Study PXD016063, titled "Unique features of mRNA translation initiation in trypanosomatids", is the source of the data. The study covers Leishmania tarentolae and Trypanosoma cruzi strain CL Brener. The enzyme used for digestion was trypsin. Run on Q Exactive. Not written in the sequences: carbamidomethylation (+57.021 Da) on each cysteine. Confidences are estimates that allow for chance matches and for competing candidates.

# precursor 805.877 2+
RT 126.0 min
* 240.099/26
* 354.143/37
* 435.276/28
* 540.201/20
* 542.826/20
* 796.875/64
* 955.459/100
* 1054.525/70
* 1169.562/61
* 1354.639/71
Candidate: QQNADVFEEDIFR
Reliability: 0.90
Mods: none
Calculated mass: 1609.7372 Da
Share of listed intensity explained: 96%
Backbone bonds with an ion: 5 of 12
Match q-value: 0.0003
Peak assignments:
y3: 435.276
y7: 955.459
y8: 1054.525
y9: 1169.562
y11: 1354.639
b2-NH3: 240.099
b3-NH3: 354.143
b5-NH3: 540.201
parent-H2O 2+: 796.875